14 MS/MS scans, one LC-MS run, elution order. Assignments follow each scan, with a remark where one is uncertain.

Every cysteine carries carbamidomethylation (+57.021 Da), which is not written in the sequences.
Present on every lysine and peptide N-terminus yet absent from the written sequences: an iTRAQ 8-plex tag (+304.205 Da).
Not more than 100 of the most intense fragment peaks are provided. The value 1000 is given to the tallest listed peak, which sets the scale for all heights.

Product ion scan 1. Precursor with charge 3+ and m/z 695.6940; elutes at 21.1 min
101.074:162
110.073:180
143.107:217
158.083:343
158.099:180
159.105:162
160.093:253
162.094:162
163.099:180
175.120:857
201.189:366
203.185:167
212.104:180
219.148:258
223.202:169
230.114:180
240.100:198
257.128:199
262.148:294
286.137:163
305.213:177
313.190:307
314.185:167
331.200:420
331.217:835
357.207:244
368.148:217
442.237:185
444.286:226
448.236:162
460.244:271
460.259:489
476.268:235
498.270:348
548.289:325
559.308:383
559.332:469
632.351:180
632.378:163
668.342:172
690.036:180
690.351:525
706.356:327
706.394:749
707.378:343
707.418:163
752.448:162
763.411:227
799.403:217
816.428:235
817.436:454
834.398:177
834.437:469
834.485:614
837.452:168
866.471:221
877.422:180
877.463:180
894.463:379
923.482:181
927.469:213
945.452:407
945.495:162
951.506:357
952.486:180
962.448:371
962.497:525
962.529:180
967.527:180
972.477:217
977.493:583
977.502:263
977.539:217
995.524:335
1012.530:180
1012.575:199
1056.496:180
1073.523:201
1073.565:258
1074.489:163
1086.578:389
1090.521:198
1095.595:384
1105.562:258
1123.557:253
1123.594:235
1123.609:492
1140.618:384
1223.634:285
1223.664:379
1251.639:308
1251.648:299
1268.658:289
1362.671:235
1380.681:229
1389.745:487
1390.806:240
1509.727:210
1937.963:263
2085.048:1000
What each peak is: 175.12 [y1+ +R] | 460.26 [y4+ +EGV] | 706.39 [y6+ +FV] | 834.44 [y7+ +Q] | 962.50 [y8+ +Q] | 837.45 [b5+] | 894.46 [b6+ +G] | 995.52 [b7+ +T] | 498.27 [b7++] | 1123.59 [b8+ +Q] | 1251.64 [b9+ +Q] | 690.35 [b10++ +Q] | 314.19 [y3-NH3+] | 442.24 [y4-H2O+] | 816.43 [y7-H2O+] | 817.44 [y7-NH3+] | 945.50 [y8-NH3+] | 1073.52 [y9-NH3+] | 632.38 [b3-NH3+] | 763.41 [b4-NH3+] | 877.46 [b6-NH3+] | 977.50 [b7-H2O+] | 1105.56 [b8-H2O+] | 1362.67 [b10-NH3+] | 1509.73 [b11-NH3+] | 967.53 [a7+] | 690.04 [p-NH3+++] | 305.21 [tag ion]
Putative peptide: RTSMGGTQQQFVEGVR [confident, 99%]

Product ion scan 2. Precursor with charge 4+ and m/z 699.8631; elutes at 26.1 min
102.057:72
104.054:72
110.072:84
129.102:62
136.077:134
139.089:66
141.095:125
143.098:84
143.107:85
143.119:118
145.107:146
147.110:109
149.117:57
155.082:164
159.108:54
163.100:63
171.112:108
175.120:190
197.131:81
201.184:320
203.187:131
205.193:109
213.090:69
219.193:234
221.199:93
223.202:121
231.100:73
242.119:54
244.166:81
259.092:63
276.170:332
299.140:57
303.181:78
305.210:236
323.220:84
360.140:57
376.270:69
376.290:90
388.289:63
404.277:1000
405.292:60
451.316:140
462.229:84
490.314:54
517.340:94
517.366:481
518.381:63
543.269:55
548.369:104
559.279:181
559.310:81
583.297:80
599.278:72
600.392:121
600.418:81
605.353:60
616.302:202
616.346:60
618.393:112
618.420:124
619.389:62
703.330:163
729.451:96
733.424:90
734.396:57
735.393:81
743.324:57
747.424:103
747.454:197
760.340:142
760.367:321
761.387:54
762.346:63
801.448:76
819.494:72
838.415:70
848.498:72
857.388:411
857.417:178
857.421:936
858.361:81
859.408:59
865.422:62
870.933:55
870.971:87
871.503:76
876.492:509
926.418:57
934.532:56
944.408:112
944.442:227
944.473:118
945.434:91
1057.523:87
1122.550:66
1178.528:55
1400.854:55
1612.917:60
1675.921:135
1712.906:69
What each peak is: 175.12 [y1+ +R] | 276.17 [y2+ +T] | 462.23 [y4+ +GE] | 559.28 [y5+ +P] | 616.30 [y6+ +G] | 703.33 [y7+ +S] | 760.37 [y8+ +G] | 857.42 [y9+ +P] | 944.44 [y10+ +S] | 1057.52 [y11+ +L] | 1675.92 [y14+ +GKE] | 559.31 [y14+++] | 404.28 [b1+ +V] | 517.37 [b2+ +I] | 618.42 [b3+ +T] | 747.45 [b4+ +E] | 876.49 [b5+ +E] | 599.28 [y6-NH3+] | 743.32 [y8-NH3+] | 926.42 [y10-H2O+] | 600.39 [b3-H2O+] | 729.45 [b4-H2O+] | 376.29 [a1+] | 848.50 [a5+] | 360.14 [TEE internal] | 104.05 [imm. M] | 305.21 [tag ion]
Putative peptide: VITEEMNGKELSPGSGPGETR [probable, 90%]

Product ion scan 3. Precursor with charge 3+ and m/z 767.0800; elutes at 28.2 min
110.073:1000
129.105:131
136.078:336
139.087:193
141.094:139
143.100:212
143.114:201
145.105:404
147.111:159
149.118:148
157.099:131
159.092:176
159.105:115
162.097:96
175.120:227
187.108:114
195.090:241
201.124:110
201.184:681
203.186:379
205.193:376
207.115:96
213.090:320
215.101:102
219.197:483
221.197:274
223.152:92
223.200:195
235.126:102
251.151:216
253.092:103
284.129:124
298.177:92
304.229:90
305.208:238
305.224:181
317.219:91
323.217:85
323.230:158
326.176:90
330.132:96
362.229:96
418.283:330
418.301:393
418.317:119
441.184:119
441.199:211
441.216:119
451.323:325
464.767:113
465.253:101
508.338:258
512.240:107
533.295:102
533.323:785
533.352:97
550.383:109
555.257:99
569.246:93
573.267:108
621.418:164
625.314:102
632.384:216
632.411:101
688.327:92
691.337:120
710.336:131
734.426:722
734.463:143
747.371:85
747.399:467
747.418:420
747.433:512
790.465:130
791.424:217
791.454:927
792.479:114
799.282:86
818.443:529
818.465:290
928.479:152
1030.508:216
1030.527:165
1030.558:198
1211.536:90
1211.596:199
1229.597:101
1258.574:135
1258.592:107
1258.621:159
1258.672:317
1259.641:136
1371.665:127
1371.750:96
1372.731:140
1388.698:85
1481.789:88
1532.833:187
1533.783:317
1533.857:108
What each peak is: 451.32 [y1+ +K] | 508.34 [y2+ +G] | 734.43 [y4+ +PE] | 791.45 [y5+ +G] | 464.77 [y6++ +H] | 1481.79 [y11+] | 418.30 [b1+ +I] | 533.32 [b2+ +D] | 632.38 [b3+ +V] | 747.42 [b4+ +D] | 818.47 [b5+ +A] | 1030.53 [b7+ +PD] | 1258.67 [b9+ +ID] | 1371.75 [b10+ +I] | 790.47 [a5+] | 330.13 [DVD internal] | 441.20 [PDID internal] | 691.34 [PDIDIH internal] | 110.07 [imm. H]
Putative peptide: IDVDAPDIDIHGPEGK [confident, 99%]

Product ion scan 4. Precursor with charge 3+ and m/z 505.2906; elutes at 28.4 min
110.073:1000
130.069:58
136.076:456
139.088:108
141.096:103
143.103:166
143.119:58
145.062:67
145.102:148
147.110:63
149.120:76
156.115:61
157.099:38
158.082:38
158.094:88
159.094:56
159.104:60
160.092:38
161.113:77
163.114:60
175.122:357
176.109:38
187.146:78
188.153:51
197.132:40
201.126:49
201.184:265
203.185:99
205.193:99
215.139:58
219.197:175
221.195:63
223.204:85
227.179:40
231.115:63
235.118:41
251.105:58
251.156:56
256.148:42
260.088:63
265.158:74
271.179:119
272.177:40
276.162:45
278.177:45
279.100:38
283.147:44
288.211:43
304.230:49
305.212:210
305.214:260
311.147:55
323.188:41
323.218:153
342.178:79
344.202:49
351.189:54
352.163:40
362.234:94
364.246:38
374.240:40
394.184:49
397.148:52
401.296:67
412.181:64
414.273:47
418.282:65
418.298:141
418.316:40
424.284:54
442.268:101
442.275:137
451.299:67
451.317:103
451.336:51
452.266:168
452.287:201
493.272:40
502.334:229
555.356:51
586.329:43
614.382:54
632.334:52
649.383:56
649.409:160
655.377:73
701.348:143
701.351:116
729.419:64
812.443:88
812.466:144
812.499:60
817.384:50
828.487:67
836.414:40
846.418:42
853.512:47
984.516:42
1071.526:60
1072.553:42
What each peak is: no assignments
Putative peptide: no confident match

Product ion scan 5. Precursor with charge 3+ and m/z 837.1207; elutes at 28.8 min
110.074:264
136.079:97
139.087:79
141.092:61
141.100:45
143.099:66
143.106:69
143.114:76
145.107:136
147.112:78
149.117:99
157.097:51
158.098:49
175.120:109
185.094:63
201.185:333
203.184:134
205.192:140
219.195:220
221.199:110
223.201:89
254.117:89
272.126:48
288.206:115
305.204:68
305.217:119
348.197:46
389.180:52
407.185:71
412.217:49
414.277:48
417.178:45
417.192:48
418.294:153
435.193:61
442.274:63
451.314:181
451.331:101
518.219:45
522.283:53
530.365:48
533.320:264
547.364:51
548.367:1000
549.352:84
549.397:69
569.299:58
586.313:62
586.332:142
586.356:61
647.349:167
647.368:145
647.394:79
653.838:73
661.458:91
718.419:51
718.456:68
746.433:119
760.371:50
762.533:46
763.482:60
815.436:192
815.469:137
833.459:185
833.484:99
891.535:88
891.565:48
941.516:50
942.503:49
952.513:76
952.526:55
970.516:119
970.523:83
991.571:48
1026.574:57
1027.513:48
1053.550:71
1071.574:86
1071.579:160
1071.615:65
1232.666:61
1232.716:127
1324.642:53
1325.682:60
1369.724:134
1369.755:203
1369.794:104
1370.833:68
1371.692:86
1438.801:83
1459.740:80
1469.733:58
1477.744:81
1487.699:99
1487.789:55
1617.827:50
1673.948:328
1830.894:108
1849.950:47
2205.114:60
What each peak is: 451.31 [y1+ +K] | 548.37 [y2+ +P] | 661.46 [y3+ +L] | 891.54 [y5+ +ET] | 1438.80 [y10+] | 418.29 [b1+ +L] | 533.32 [b2+ +D] | 647.37 [b3+ +N] | 746.43 [b4+ +V] | 833.46 [b5+ +S] | 970.52 [b6+ +H] | 1071.57 [b7+ +T] | 815.47 [b5-H2O+] | 952.51 [b6-H2O+] | 1053.55 [b7-H2O+] | 1325.68 [b10-NH3+] | 1830.89 [b14-H2O+] | 110.07 [imm. H]
Putative peptide: LDNVSHTPSSYIETLPK [probable, 90%]

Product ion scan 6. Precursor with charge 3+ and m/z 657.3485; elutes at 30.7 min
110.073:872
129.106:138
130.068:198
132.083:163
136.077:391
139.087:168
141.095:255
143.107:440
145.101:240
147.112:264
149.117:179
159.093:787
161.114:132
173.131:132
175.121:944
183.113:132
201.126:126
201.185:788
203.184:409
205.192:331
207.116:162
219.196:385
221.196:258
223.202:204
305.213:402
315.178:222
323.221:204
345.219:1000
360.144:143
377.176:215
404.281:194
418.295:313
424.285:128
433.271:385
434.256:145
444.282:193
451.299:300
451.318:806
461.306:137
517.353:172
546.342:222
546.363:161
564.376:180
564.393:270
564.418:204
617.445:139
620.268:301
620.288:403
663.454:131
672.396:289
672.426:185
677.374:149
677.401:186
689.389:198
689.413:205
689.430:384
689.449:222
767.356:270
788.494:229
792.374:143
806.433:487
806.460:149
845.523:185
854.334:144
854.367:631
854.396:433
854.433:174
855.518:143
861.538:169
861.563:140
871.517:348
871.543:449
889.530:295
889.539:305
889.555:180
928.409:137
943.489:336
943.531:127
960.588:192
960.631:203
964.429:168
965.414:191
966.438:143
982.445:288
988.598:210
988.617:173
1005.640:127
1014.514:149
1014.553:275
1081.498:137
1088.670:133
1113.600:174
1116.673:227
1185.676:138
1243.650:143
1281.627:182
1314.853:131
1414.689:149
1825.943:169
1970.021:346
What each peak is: 175.12 [y1+ +R] | 377.18 [y3+ +SD] | 620.29 [y5+ +GW] | 767.36 [y6+ +F] | 854.37 [y7+ +S] | 982.45 [y8+ +Q] | 1081.50 [y9+ +V] | 1281.63 [y11+ +VT] | 461.31 [b1+ +R] | 689.43 [b3+ +LD] | 345.22 [b3++] | 788.49 [b4+ +V] | 889.54 [b5+ +T] | 988.62 [b6+ +V] | 1116.67 [b7+ +Q] | 964.43 [y8-H2O+] | 965.41 [y8-NH3+] | 672.40 [b3-NH3+] | 871.54 [b5-H2O+] | 1185.68 [b8-H2O+] | 159.09 [imm. W] | 305.21 [tag ion]
Putative peptide: RLDVTVQSFGWSDR [confident, 99%]

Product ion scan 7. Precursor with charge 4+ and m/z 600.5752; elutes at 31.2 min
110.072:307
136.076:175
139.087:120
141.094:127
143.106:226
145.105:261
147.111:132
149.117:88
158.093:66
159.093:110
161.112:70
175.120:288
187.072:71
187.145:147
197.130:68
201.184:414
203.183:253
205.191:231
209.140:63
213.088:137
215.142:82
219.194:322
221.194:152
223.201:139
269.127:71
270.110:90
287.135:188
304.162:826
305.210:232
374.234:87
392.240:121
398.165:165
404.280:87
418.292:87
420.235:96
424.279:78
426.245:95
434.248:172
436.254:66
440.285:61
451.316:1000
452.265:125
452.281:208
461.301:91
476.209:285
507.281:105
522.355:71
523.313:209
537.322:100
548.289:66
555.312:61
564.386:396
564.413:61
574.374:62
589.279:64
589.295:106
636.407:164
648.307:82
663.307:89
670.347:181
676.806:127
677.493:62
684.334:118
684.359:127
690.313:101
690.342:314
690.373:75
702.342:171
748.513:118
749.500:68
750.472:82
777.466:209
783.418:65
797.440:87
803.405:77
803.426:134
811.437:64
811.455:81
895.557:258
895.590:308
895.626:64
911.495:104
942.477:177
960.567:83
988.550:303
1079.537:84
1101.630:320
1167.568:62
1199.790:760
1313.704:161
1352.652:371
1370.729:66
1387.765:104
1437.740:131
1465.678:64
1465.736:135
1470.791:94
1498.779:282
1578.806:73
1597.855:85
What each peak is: 451.32 [y1+ +K] | 564.41 [y2+ +L] | 750.47 [y4+ +GE] | 434.25 [b1+ +E] | 811.46 [b4+ +ITY] | 942.48 [b5+ +M] | 1079.54 [b6+ +H] | 648.31 [b8++ +SE] | 1352.65 [b9+ +G] | 1465.74 [b10+ +I] | 1578.81 [b11+ +L] | 110.07 [imm. H] | 136.08 [imm. Y] | 305.21 [tag ion]
Putative peptide: EITYMHSEGILAGELK [probable, 90%]

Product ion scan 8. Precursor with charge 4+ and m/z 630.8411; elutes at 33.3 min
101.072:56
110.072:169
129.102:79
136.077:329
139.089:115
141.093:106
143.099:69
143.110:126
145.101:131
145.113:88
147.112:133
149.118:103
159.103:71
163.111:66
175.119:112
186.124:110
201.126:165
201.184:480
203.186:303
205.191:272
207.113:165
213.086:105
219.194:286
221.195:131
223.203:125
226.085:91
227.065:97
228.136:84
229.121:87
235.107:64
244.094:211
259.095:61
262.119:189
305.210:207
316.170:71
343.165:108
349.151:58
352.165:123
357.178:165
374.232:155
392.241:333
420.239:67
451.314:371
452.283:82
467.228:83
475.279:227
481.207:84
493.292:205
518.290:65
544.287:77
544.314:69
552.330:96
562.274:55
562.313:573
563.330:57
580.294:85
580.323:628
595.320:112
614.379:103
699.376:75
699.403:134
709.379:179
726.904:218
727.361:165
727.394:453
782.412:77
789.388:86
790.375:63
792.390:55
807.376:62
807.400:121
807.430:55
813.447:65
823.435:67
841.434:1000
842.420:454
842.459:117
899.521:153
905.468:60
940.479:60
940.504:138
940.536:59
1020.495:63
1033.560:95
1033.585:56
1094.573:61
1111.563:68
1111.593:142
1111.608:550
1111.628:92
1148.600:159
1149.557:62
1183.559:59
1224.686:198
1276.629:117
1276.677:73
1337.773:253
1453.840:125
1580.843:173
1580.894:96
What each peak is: 451.31 [y1+ +K] | 614.38 [y2+ +Y] | 899.52 [y4+ +RE] | 1111.61 [y6+ +PD] | 1224.69 [y7+ +L] | 1337.77 [y8+ +L] | 726.90 [y9++ +D] | 1580.84 [y10+ +Q] | 392.24 [b1+ +S] | 493.29 [b2+ +T] | 580.32 [b3+ +S] | 727.39 [b4+ +F] | 841.43 [b5+ +N] | 940.50 [b6+ +V] | 1094.57 [y6-NH3+] | 782.41 [y10-NH3++] | 475.28 [b2-H2O+] | 562.31 [b3-H2O+] | 709.38 [b4-H2O+] | 552.33 [a3+] | 207.11 [SF-CO internal] | 213.09 [PD internal] | 228.14 [VQ internal] | 235.11 [SF internal] | 244.09 [QD internal] | 262.12 [FN internal] | 349.15 [SFN internal] | 357.18 [QDL internal] | 136.08 [imm. Y] | 305.21 [tag ion]
Putative peptide: STSFNVQDLLPDREYK [confident, 99%]

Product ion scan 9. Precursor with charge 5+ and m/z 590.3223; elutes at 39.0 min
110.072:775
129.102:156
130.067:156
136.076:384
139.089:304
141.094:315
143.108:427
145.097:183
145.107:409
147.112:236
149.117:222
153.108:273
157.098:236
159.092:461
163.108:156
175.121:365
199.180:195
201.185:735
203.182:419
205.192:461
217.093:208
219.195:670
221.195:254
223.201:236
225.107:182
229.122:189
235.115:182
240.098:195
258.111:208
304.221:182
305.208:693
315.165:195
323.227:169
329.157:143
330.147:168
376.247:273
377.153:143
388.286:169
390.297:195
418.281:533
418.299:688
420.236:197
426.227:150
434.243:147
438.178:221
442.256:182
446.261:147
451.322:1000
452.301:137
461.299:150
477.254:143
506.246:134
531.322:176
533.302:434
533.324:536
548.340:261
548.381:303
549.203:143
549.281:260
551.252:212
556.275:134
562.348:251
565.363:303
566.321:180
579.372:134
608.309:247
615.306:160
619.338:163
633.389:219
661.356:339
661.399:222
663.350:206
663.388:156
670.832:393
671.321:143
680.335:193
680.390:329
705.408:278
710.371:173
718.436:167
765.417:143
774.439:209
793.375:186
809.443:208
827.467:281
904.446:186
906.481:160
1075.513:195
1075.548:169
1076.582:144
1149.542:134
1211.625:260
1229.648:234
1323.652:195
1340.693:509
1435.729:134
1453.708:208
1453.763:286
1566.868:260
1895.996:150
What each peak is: 451.32 [y1+ +K] | 565.36 [y2+ +N] | 680.39 [y3+ +D] | 827.47 [y4+ +F] | 418.30 [b1+ +I] | 533.32 [b2+ +D] | 1075.55 [b7+] | 1340.69 [b9+ +HQ] | 670.83 [b9++] | 1453.76 [b10+ +L] | 1566.87 [b11+ +I] | 548.34 [y2-NH3+] | 663.35 [y3-NH3+] | 809.44 [y4-H2O+] | 1323.65 [b9-NH3+] | 1435.73 [b10-H2O+] | 390.30 [a1+] | 633.39 [a3+] | 438.18 [GDHQ internal] | 110.07 [imm. H]
Putative peptide: IDQLEGDHQLIQEALIFDNK [confident, 99%]

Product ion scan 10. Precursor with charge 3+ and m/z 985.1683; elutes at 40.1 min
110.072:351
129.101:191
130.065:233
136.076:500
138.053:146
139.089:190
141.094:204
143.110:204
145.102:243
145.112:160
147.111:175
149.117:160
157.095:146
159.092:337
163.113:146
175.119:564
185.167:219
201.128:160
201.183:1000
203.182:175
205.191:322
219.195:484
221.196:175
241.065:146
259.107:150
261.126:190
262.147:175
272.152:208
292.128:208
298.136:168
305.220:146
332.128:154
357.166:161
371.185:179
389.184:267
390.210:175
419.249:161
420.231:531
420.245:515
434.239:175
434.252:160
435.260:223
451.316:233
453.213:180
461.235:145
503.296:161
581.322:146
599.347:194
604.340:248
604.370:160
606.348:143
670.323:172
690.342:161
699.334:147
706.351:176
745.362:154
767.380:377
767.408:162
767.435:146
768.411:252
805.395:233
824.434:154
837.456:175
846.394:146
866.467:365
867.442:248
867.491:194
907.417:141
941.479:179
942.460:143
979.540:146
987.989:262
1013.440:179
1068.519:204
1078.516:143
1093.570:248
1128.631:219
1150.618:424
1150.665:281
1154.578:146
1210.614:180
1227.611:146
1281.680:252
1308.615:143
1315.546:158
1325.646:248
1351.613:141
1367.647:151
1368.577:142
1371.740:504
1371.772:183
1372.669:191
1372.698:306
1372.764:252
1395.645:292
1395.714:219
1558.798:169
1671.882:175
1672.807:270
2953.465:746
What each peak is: 175.12 [y1+ +R] | 390.21 [y3+ +TN] | 503.30 [y4+ +L] | 604.34 [y5+ +T] | 767.41 [y6+ +Y] | 866.47 [y7+ +V] | 979.54 [y8+ +I] | 1150.62 [y10+ +GN] | 1281.68 [y11+ +M] | 1395.71 [y12+ +N] | 434.25 [b1+ +E] | 581.32 [b2+ +F] | 1128.63 [b4+ +KD] | 1372.70 [b6+ +ED] | 1558.80 [b7+ +W] | 987.99 [b11++] | 136.08 [imm. Y] | 159.09 [imm. W]
Putative peptide: EFKDEDWNMGNIVYTLTNR [confident, 99%]

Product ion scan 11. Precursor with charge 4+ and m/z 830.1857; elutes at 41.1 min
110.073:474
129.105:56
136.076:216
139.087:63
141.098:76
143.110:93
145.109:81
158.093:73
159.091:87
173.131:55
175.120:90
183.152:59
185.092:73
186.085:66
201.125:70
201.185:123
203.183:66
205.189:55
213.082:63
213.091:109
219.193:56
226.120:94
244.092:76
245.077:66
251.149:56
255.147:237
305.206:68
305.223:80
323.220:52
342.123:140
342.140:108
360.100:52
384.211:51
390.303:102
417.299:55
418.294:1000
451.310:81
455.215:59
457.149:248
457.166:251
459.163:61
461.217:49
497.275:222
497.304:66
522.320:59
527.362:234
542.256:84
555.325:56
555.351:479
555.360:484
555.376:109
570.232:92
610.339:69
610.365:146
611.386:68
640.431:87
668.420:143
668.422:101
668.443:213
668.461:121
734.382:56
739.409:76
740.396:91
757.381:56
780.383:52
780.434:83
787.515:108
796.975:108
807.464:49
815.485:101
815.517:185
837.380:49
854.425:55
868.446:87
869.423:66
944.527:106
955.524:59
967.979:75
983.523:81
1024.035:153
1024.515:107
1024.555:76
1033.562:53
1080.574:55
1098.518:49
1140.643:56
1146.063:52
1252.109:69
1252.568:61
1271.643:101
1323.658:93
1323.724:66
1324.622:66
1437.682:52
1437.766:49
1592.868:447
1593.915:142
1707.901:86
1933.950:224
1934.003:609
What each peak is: 175.12 [y1+ +R] | 497.28 [y4+ +PQP] | 610.37 [y5+ +L] | 739.41 [y6+ +E] | 868.45 [y7+ +E] | 740.40 [y12++] | 1592.87 [y13+ +I] | 1707.90 [y14+ +D] | 1934.00 [y16+ +PE] | 1024.04 [y17++ +I] | 1146.06 [y19++ +ED] | 1252.11 [y21++ +PD] | 418.29 [b1+ +L] | 555.36 [b2+ +H] | 668.44 [b3+ +L] | 815.52 [b4+ +F] | 1271.64 [b8+] | 158.09 [y1-NH3+] | 255.15 [y2-NH3+] | 854.43 [b12-H2O++] | 390.30 [a1+] | 527.36 [a2+] | 787.52 [a4+] | 226.12 [PQ internal] | 244.09 [EN internal] | 245.08 [DE internal] | 251.15 [HL internal] | 360.10 [DED internal] | 455.22 [EDIP internal] | 110.07 [imm. H]
Putative peptide: LHLFPDEDIPEDIRENLVEELPQPR [confident, 99%]

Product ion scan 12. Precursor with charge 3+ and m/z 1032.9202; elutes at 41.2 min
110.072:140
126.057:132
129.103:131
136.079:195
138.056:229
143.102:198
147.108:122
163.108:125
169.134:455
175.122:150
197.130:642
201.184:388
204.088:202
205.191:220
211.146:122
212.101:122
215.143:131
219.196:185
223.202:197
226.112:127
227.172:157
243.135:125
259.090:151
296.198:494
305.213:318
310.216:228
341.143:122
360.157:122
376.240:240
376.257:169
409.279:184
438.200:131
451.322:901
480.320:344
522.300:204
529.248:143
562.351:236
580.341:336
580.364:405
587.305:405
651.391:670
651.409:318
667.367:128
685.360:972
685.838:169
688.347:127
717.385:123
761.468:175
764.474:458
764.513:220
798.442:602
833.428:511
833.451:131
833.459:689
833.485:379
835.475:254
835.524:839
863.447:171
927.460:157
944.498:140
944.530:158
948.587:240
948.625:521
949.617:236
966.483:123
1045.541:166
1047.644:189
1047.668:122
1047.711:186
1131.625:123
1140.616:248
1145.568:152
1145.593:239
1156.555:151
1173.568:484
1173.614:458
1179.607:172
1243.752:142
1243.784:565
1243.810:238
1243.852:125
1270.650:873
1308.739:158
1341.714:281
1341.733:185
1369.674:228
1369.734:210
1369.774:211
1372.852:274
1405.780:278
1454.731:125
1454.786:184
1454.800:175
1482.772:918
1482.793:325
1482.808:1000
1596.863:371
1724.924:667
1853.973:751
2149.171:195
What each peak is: 451.32 [y1+ +K] | 580.36 [y2+ +E] | 651.39 [y3+ +A] | 764.47 [y4+ +L] | 835.52 [y5+ +A] | 948.59 [y6+ +L] | 1047.67 [y7+ +V] | 1243.78 [y9+ +PV] | 1372.85 [y10+ +E] | 833.46 [b4+] | 1173.61 [b7+ +PNE] | 587.31 [b7++] | 1270.65 [b8+ +P] | 1369.73 [b9+ +V] | 685.36 [b9++] | 1482.79 [b10+ +L] | 798.44 [b11++ +L] | 1724.92 [b12+ +E] | 1853.97 [b13+ +E] | 2149.17 [b16+ +PVV] | 1131.63 [b17++ +L] | 562.35 [y2-H2O+] | 1156.56 [b7-NH3+] | 1341.73 [a9+] | 1454.80 [a10+] | 296.20 [PVV internal] | 341.14 [PNE internal] | 409.28 [PVVL internal] | 438.20 [PNEP internal] | 480.32 [PVVLA internal] | 305.21 [tag ion]
Putative peptide: AWRDPNEPVLLEEPVVLALAEK [confident, 99%]

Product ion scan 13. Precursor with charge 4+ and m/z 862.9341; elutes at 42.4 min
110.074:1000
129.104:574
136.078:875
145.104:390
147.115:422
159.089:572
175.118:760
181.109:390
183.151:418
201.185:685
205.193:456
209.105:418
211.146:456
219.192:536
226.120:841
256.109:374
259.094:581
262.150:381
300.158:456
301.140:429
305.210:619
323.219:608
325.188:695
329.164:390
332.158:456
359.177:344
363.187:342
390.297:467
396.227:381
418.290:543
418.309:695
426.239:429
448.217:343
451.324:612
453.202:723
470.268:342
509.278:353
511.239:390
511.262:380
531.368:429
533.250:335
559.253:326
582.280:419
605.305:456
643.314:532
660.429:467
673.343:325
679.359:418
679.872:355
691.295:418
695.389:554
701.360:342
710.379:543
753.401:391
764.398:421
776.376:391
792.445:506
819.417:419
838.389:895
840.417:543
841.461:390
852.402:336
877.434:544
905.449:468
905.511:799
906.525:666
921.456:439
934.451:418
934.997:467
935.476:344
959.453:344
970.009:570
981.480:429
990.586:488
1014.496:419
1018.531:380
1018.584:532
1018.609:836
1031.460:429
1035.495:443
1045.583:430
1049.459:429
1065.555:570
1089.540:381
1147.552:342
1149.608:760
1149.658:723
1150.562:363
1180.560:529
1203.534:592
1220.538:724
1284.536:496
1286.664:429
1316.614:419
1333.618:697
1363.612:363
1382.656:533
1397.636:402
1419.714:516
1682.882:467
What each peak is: 175.12 [y1+ +R] | 453.20 [y3+ +YD] | 838.39 [y6+ +FTH] | 1284.54 [y10+] | 1397.64 [y11+ +L] | 1150.56 [y20++] | 418.29 [b1+ +L] | 660.43 [b3+ +LE] | 905.51 [b5+ +MN] | 1018.58 [b6+ +L] | 679.36 [b9++ +MHA] | 841.46 [b12++ +PQV] | 970.01 [b15++ +ADA] | 1220.54 [y10-CH4SO+] | 390.30 [a1+] | 110.07 [imm. H] | 136.08 [imm. Y] | 305.21 [tag ion]
Putative peptide: LLEMNLMHAPQVADAILGNQM[Oxidation]FTHYDR [probable, 90%]

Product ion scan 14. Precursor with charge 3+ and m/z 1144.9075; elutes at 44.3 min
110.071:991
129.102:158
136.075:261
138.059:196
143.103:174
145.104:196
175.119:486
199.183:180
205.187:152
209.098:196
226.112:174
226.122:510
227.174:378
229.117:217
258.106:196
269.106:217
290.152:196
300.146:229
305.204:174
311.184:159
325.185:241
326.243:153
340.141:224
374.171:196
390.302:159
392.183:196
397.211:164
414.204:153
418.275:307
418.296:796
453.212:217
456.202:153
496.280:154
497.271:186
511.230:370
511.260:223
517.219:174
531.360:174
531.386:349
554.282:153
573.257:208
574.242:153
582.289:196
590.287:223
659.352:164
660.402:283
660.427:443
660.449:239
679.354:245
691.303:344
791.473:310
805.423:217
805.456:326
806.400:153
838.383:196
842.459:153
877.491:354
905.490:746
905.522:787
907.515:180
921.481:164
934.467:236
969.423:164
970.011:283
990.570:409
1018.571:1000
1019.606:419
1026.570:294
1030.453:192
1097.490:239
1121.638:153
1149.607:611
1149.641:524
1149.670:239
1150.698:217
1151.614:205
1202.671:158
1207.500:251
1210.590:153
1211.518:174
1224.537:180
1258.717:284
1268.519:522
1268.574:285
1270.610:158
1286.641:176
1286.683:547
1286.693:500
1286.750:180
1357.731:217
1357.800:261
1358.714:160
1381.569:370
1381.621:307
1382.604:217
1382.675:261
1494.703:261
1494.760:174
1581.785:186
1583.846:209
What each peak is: 175.12 [y1+ +R] | 453.21 [y3+ +YD] | 691.30 [y5+ +TH] | 838.38 [y6+ +F] | 969.42 [y7+ +M] | 1097.49 [y8+ +Q] | 1211.52 [y9+ +N] | 1381.62 [y11+ +LG] | 1494.70 [y12+ +I] | 418.30 [b1+ +L] | 531.39 [b2+ +L] | 660.43 [b3+ +E] | 791.47 [b4+ +M] | 905.52 [b5+ +N] | 1018.57 [b6+ +L] | 1149.64 [b7+ +M] | 1286.69 [b8+ +H] | 1357.73 [b9+ +A] | 679.35 [b9++] | 970.01 [b15++] | 1026.57 [b16++ +I] | 390.30 [a1+] | 1121.64 [a7+] | 325.19 [PQV internal] | 582.29 [PQVADA internal] | 110.07 [imm. H] | 136.08 [imm. Y]
Putative peptide: LLEMNLMHAPQVADAILGNQMFTHYDR [confident, 99%]

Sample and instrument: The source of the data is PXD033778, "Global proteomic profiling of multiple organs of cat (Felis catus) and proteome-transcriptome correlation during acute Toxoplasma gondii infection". The sample was sourced from Felis catus. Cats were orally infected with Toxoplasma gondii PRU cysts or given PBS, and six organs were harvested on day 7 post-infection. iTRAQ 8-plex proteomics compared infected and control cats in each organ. Conditions of this sample: time: 7 days post-infection. The proteins had been digested by trypsin. MS/MS acquired on TripleTOF 5600.